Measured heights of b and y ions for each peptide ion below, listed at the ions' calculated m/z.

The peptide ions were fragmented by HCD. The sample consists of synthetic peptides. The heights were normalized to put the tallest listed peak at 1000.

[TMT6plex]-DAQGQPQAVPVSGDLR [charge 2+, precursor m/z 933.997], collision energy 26
175.1190 <100> [y1]; 288.2030 <1000> [y2];
345.1971 <200> [b1]; 403.2299 <10> [y3];
416.2343 <100> [b2]; 460.2514 <30> [y4];
544.2928 <180> [b3]; 547.2834 <70> [y5];
601.3143 <90> [b4]; 726.3837 <80> [y14++];
729.3729 <760> [b5]; 743.4046 <680> [y7];
826.4257 <20> [b6]; 842.4730 <110> [y8];
913.5101 <90> [y9]; 954.4843 <90> [b7];
1025.5214 <220> [b8]; 1041.5687 <20> [y10];
1124.5897 <690> [b9]; 1138.6215 <620> [y11];
1221.6425 <10> [b10]; 1266.6801 <30> [y12];
1320.7109 <50> [b11]; 1323.7015 <150> [y13];
1407.7429 <20> [b12]; 1451.7601 <50> [y14];
1522.7972 <110> [y15]; 1579.7914 <350> [b14];
1692.8755 <30> [b15]

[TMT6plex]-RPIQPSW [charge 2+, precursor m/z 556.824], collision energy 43
205.0972 <510> [y1]; 292.1292 <880> [y2];
362.7370 <1000> [b4++]; 386.2713 <550> [b1];
389.1819 <420> [y3]; 411.2634 <440> [b5++];
454.7794 <220> [b6++]; 483.3241 <160> [b2];
596.4081 <460> [b3]; 724.4667 <490> [b4];
727.3774 <30> [y6]; 908.5515 <50> [b6]

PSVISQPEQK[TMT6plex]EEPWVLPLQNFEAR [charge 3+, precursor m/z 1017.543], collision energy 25
185.0921 <80> [b2]; 284.1605 <200> [b3];
397.2445 <160> [b4]; 484.2766 <80> [b5];
487.7563 <40> [y8++]; 544.2984 <40> [y9++];
612.3351 <240> [b6]; 726.8984 <80> [b11++];
735.3986 <160> [y12++]; 791.4197 <560> [b12++];
932.9858 <120> [b14++]; 974.5054 <760> [y8];
982.5200 <360> [b15++]; 1039.0620 <320> [b16++];
1043.0702 <80> [y15++]; 1087.5895 <320> [y9];
1171.6207 <40> [y17++]; 1186.6578 <120> [y10];
1220.1471 <1000> [y18++]; 1284.1764 <160> [y19++];
1327.6924 <360> [y20++]; 1384.2345 <120> [y21++];
1469.7899 <320> [y12]; 1581.8322 <80> [b12]

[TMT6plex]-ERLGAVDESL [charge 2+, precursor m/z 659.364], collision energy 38
132.1019 <80> [y1]; 219.1339 <150> [y2];
359.2128 <20> [b1]; 378.7319 <40> [b5++];
428.2661 <50> [b6++]; 485.7796 <1000> [b7++];
515.3139 <20> [b2]; 550.3009 <260> [b8++];
593.8169 <150> [b9++]; 756.4565 <20> [b5];
855.5250 <20> [b6]; 959.5156 <10> [y9];
970.5519 <80> [b7]; 1099.5945 <30> [b8]

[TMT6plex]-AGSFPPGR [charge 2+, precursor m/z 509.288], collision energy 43
175.1190 <720> [y1]; 232.1404 <40> [y2];
301.2073 <150> [b1]; 329.1932 <100> [y3];
358.2288 <120> [b2]; 426.2459 <500> [y4];
445.2608 <740> [b3]; 573.3143 <70> [y5];
592.3292 <1000> [b4]; 660.3464 <60> [y6];
689.3820 <40> [b5]; 717.3679 <170> [y7]

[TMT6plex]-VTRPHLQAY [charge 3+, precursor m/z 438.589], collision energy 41
182.0812 <450> [y1]; 253.1183 <40> [y2];
293.6974 <80> [b3++]; 329.2386 <100> [b1];
342.2237 <50> [b4++]; 410.7532 <1000> [b5++];
430.2863 <50> [b2]; 467.2952 <240> [b6++];
531.3245 <210> [b7++]; 586.3874 <50> [b3];
631.3198 <180> [y5]; 683.4402 <70> [b4];
820.4991 <70> [b5]; 933.5831 <40> [b6]

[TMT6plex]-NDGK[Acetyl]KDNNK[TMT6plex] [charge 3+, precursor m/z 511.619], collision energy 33
376.2757 <970> [y1]; 407.7346 <250> [b5++];
465.2481 <220> [b6++]; 490.3187 <1000> [y2];
604.3616 <510> [y3]; 719.3885 <760> [y4];
929.4890 <80> [b6]

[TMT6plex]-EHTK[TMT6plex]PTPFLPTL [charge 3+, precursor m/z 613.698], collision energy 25
132.1019 <10> [y1]; 233.1496 <30> [y2];
330.2024 <390> [y3]; 443.2864 <20> [y4];
477.7923 <60> [b4++]; 576.8425 <80> [b6++];
687.4076 <10> [y6]; 698.9031 <180> [b8++];
755.4451 <1000> [b9++]; 854.4954 <20> [b11++]

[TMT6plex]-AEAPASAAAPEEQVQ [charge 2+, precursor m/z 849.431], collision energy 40
147.0764 <400> [y1]; 246.1448 <200> [y2];
301.2073 <160> [b1]; 430.2499 <770> [b2];
501.2870 <1000> [b3]; 598.3398 <90> [b4];
669.3769 <310> [b5]; 756.4089 <440> [b6];
827.4460 <620> [b7]; 898.4832 <860> [b8];
969.5203 <490> [b9]; 1324.6582 <20> [b12]

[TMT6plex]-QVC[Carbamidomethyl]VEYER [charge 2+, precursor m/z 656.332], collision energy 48
175.1190 <1000> [y1]; 304.1616 <90> [y2];
358.2288 <840> [b1]; 457.2972 <450> [b2];
467.2249 <240> [y3]; 596.2675 <40> [y4];
617.3278 <480> [b3]; 695.3359 <50> [y5];
716.3962 <120> [b4]; 845.4388 <100> [b5];
855.3665 <30> [y6]; 954.4349 <40> [y7]

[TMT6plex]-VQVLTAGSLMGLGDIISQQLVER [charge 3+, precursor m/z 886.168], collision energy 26
175.1190 <192> [y1]; 304.1616 <362> [y2];
329.2386 <43> [b1]; 403.2299 <319> [y3];
457.2972 <32> [b2]; 486.7773 <32> [y8++];
516.3140 <181> [y4]; 543.3193 <32> [y9++];
556.3656 <96> [b3]; 644.3726 <660> [y5];
669.4497 <266> [b4]; 685.8856 <53> [y12++];
714.3963 <106> [y13++]; 770.4974 <192> [b5];
772.4312 <266> [y6]; 779.9165 <64> [y14++];
841.5345 <192> [b6]; 859.4632 <1000> [y7];
898.5559 <106> [b7]; 972.5472 <894> [y8];
985.5880 <287> [b8]; 1085.6313 <202> [y9];
1098.6720 <319> [b9]; 1200.6583 <287> [y10];
1229.7125 <330> [b10]; 1257.6797 <936> [y11];
1286.7340 <202> [b11]; 1370.7638 <85> [y12];
1399.8180 <96> [b12]; 1427.7853 <372> [y13];
1456.8395 <32> [b13]; 1558.8258 <106> [y14];
1571.8665 <85> [b14]; 1684.9506 <43> [b15];
1798.0345 <21> [b16]